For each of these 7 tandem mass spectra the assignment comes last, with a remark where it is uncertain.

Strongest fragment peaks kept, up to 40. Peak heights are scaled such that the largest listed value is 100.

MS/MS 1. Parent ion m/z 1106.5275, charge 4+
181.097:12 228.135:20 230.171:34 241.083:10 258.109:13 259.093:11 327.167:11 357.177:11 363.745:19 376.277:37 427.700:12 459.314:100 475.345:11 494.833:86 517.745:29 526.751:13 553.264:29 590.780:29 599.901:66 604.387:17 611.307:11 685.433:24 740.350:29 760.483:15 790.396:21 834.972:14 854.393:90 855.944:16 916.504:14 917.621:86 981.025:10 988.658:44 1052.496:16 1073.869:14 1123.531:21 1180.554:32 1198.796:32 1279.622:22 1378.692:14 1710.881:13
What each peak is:
376.28,y_1 +K(+229.16)
917.62,y_4 +PSK(+229.16)
459.31,y_4++
988.66,y_5 +A
494.83,y_5++
1198.80,y_7 +PI
599.90,y_7++
685.43,y_9++ +GN
611.31,b_3 +(+229.16)-YM(+15.99)A
740.35,b_4 +E
854.39,b_5 +N
1052.50,b_7 +PT
1123.53,b_8 +A
1180.55,b_9 +G
1279.62,b_10 +V
1378.69,b_11 +V
834.97,y_12-H3PO4++
916.50,y_13-H3PO4++
981.03,y_14-H3PO4++
790.40,b_5-CH4SO
228.14,internal-VQ
241.08,internal-EE-H2O
258.11,internal-QE
259.09,internal-EE
327.17,internal-PTAG
357.18,internal-VQE
230.17,cleaved tag
Candidate sequences:
* (+229.16)-YM(+15.99)AENPTAGVVQEEEEDNLEYDS(+79.97)DGNPIAPSK(+229.16)K(+229.16) (0.99)
Monoisotopic mass: 4422.0707 Da | Matched intensity: 79% | Bonds covered: 13 of 32 | Protein's organism: Rattus norvegicus

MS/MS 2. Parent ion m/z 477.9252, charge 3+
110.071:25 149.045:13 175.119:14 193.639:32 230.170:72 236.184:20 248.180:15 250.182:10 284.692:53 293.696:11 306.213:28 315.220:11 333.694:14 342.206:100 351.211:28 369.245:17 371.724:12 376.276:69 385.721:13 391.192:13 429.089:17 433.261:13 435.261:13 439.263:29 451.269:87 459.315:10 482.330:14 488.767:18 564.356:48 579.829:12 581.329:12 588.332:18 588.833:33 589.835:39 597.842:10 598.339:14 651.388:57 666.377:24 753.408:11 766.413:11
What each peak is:
376.28,y_1 +K(+229.16)
564.36,y_3 +ST
651.39,y_4 +S
766.41,y_5 +D
193.64,b_1++ +(+229.16)-R
250.18,b_2++ +L
391.19,b_4++ +S(+79.97)D
459.32,y_2-H2O
482.33,b_2-NH3
284.69,b_3-H3PO4++
342.21,b_4-H3PO4++
385.72,b_5-H3PO4++
230.17,cleaved tag
Candidate sequences:
* (+229.16)-RLS(+79.97)DSSTK(+229.16) (0.99)
Monoisotopic mass: 1430.7536 Da | Matched intensity: 47% | Bonds covered: 6 of 7 | Protein's organism: Rattus norvegicus

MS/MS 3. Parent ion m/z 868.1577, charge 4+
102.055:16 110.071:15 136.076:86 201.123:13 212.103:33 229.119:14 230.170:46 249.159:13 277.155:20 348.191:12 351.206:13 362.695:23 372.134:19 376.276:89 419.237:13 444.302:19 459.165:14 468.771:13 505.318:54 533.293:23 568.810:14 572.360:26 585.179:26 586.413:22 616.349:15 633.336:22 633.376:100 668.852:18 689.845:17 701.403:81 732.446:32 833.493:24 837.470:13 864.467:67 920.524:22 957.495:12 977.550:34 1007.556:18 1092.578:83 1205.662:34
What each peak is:
376.28,y_1 +K(+229.16)
505.32,y_2 +E
633.38,y_3 +Q
732.45,y_4 +V
833.49,y_5 +T
920.52,y_6 +S
1007.56,y_7 +S
689.85,y_10++ +PNC(+57.02)
444.30,b_2 +(+229.16)-TI
572.36,b_3 +Q
701.40,b_4 +E
864.47,b_5 +Y
977.55,b_6 +I
1092.58,b_7 +D
1205.66,b_8 +L
616.35,y_3-NH3
201.12,internal-LS
212.10,internal-PN
229.12,internal-ID
249.16,internal-YI-CO
277.16,internal-YI
372.13,internal-PNC(+57.02)
459.17,internal-PNC(+57.02)S
102.06,Imm-E
136.08,Imm-Y
230.17,cleaved tag
Candidate sequences:
* (+229.16)-TIQEYIDLSSDSEDVS(+79.97)PNC(+57.02)SSTVQEK(+229.16) (0.55)
* (+229.16)-TIQEYIDLSS(+79.97)DSEDVSPNC(+57.02)SSTVQEK(+229.16) (0.15)
* (+229.16)-TIQEYIDLSSDS(+79.97)EDVSPNC(+57.02)SSTVQEK(+229.16) (0.15)
* (+229.16)-TIQEYIDLS(+79.97)SDSEDVSPNC(+57.02)SSTVQEK(+229.16) (0.10)

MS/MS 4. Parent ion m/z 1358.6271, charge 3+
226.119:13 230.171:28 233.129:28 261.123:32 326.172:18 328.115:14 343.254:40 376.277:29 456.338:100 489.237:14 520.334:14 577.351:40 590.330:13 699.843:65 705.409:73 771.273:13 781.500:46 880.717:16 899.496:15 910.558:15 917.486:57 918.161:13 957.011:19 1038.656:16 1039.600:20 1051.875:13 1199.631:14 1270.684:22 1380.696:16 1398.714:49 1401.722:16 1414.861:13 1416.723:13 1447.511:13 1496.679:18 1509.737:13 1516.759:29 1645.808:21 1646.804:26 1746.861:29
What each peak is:
376.28,y_1 +K(+229.16)
520.33,y_3 +GS
577.35,y_4 +G
705.41,y_6 +GA
917.49,y_8 +PD
1496.68,y_15
343.25,b_1 +(+229.16)-L
456.34,b_2 +I
781.50,b_5 +PLD
910.56,b_6 +E
1039.60,b_7 +E
1199.63,b_8 +C(+57.02)
1401.72,b_10 +AM
899.50,y_8-H2O
699.84,y_15-H3PO4++
233.13,internal-PY-CO
261.12,internal-PY
326.17,internal-PLD
489.24,internal-PYVE
230.17,cleaved tag
Candidate sequences:
* (+229.16)-LIPLDEEC(+57.02)AMDETPYVETLEPGGSGGS(+79.97)PDGAGGSK(+229.16) (0.75)
* (+229.16)-LIPLDEEC(+57.02)AMDETPYVETLEPGGS(+79.97)GGSPDGAGGSK(+229.16) (0.10)
Protein's organism: Rattus norvegicus

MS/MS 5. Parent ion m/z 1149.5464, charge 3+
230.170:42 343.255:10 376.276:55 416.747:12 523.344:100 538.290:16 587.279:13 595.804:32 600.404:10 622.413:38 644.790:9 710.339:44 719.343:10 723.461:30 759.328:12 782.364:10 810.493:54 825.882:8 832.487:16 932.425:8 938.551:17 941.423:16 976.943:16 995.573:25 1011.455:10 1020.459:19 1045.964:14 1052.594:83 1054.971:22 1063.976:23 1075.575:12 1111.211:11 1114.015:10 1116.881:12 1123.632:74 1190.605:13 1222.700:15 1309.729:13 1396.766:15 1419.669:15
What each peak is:
376.28,y_1 +K(+229.16)
523.34,y_2 +F
622.41,y_3 +V
723.46,y_4 +T
810.49,y_5 +S
938.55,y_6 +Q
995.57,y_7 +G
1052.59,y_8 +G
1123.63,y_9 +A
1222.70,y_10 +V
1309.73,y_11 +S
1396.77,y_12 +S
343.26,b_1 +(+229.16)-L
600.40,b_3 +TR
587.28,b_7++
644.79,b_8++ +D
759.33,b_10++ +ND
832.49,b_5-H3PO4
416.75,b_5-H3PO4++
1075.58,b_7-H3PO4
538.29,b_7-H3PO4++
1190.61,b_8-H3PO4
595.80,b_8-H3PO4++
1419.67,b_10-H3PO4
710.34,b_10-H3PO4++
782.36,b_12-H3PO4++
825.88,b_13-H3PO4++
941.42,b_16-H3PO4++
976.94,b_17-H3PO4++
1020.46,b_18-H3PO4++
1063.98,b_19-H3PO4++
1116.88,precursor-H3PO4+++
230.17,cleaved tag
Candidate sequences:
* (+229.16)-LTRYS(+79.97)QDDNDGSSSSGASSVAGGQSTVFK(+229.16) (0.95)
Monoisotopic mass: 3445.6040 Da | Matched intensity: 91% | Bonds covered: 17 of 28

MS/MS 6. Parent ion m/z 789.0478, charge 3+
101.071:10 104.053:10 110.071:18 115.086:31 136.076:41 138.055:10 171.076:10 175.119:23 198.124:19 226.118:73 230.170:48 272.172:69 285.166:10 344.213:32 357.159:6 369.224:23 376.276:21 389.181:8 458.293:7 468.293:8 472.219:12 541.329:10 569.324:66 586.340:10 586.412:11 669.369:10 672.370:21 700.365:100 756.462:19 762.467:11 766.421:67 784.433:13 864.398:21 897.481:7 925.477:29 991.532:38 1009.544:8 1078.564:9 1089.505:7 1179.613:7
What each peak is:
175.12,y_1 +R
272.17,y_2 +P
864.40,y_8
1089.51,y_10 +PQ
344.21,b_1 +(+229.16)-N
569.32,b_3 +PQ
700.37,b_4 +M
925.48,b_6 +PQ
669.37,y_7-H3PO4
766.42,y_8-H3PO4
991.53,y_10-H3PO4
1078.56,y_11-H3PO4
1179.61,y_12-H3PO4
541.33,a_3
672.37,a_4
897.48,a_6
198.12,internal-PQ-CO
226.12,internal-PQ
357.16,internal-PQM
389.18,internal-PQY
101.07,Imm-Q
104.05,Imm-M
136.08,Imm-Y
230.17,cleaved tag
Candidate sequences:
* (+229.16)-NPQMPQYTSPQPGSALS(+79.97)PR (0.90)
* (+229.16)-NPQMPQYTSPQPGS(+79.97)ALSPR (0.05)
Monoisotopic mass: 2364.1136 Da | Matched intensity: 77% | Bonds covered: 8 of 18 | Protein's organism: Rattus norvegicus

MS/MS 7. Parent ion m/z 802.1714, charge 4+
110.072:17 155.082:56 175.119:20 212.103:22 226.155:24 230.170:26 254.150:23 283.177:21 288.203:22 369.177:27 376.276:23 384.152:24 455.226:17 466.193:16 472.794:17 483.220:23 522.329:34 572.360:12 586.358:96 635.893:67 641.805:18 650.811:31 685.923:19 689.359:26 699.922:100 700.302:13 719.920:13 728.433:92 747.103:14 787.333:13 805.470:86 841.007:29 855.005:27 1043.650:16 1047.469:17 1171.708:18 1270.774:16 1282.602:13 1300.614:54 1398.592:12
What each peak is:
175.12,y_1 +R
288.20,y_2 +I
700.30,y_6
787.33,y_7 +S
1398.59,y_13
472.79,b_4++
1043.65,b_5 +V
522.33,b_5++
1171.71,b_6 +Q
586.36,b_6++
1270.77,b_7 +V
635.89,b_7++
699.92,b_8++ +Q
728.43,b_9++ +G
805.47,b_11++ +PG
855.01,b_12++ +V
689.36,y_7-H3PO4
1047.47,y_10-H3PO4
1300.61,y_13-H3PO4
650.81,y_13-H3PO4++
719.92,b_9-NH3++
155.08,internal-GP
212.10,internal-GPG
254.15,internal-PGV
369.18,internal-PGVD
483.22,internal-PGVDN
230.17,cleaved tag
Candidate sequences:
* (+229.16)-DK(+229.16)ELVQVQGPGVVPGVDNESASSS(+79.97)IR (0.50)
* (+229.16)-DK(+229.16)ELVQVQGPGVVPGVDNESASS(+79.97)SIR (0.20)
* (+229.16)-DK(+229.16)ELVQVQGPGVVPGVDNESAS(+79.97)SSIR (0.20)
* (+229.16)-DK(+229.16)ELVQVQGPGVVPGVDNES(+79.97)ASSSIR (0.05)
Protein's organism: Rattus norvegicus

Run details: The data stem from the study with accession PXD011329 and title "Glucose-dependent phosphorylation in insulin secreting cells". The sample derives from Rattus norvegicus. The study asks how glucose stimulation changes protein phosphorylation and kinase activity over time in insulin-secreting rat beta-cells. INS-1E cells were exposed to high glucose (16.7 mM) or kept at low glucose (2.5 mM) for 5, 30 and 60 min. Samples were TMT10plex-multiplexed, so each run holds several conditions, and both phospho-enriched and non-enriched fractions were analysed. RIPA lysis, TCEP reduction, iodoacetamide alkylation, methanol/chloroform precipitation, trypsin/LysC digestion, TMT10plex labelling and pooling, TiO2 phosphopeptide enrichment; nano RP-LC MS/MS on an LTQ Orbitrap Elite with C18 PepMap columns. The protease here was trypsin. Data acquired on LTQ Orbitrap Elite.